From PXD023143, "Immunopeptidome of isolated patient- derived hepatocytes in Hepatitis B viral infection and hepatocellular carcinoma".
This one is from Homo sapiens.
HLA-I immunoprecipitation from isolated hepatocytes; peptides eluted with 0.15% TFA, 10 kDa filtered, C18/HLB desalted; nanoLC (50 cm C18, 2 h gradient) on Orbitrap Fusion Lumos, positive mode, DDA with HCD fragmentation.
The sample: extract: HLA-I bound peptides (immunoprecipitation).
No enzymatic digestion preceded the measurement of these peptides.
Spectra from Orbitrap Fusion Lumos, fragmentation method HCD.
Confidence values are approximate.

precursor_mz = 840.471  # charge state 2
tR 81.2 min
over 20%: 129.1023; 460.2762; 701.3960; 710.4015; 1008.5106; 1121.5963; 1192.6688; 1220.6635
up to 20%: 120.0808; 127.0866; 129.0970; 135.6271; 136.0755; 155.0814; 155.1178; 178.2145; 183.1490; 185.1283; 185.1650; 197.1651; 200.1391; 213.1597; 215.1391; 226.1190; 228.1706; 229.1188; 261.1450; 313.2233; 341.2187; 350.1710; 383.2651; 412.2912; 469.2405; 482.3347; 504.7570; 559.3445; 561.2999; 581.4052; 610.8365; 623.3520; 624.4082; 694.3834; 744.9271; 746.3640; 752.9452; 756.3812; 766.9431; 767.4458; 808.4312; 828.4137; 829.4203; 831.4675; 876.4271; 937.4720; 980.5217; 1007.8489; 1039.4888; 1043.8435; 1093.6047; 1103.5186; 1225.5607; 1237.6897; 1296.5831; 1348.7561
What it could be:
1. (-17.03)-QIRIEANEALVKALE [high, 99%]
Formula: C74H126N20O24
Calculated monoisotopic mass: 1678.9254 Da
Bond coverage: 10 of 14
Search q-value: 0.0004
From protein: ATP synthase F(1) complex subunit delta, mitochondrial (ATP5F1D, P30049)
Location: 154-168
Protein's organism: Homo sapiens
Measured neutral mass: 1678.927 Da
Fragment ions:
261.1450: y(2)
460.2762: y(4)
559.3445: y(5)
623.3520: b(5)
694.3834: b(6)
808.4312: b(7)
937.4720: b(8)
469.2405: b(8) 2+
1008.5106: b(9)
504.7570: b(9) 2+
1121.5963: b(10)
561.2999: b(10) 2+
1220.6635: b(11)
610.8365: b(11) 2+
1348.7561: b(12)
710.4015: b(13) 2+
766.9431: b(14) 2+
701.3960: b(13)-H2O 2+
980.5217: a(9)
1093.6047: a(10)
1192.6688: a(11)
831.4675: precursor-H2O 2+
185.1283: AL internal
185.1650: LV-CO internal
200.1391: KA internal
213.1597: LV internal
228.1706: VK internal
313.2233: KAL internal
412.2912: ALVK internal
767.4458: b(14) 2+ 13C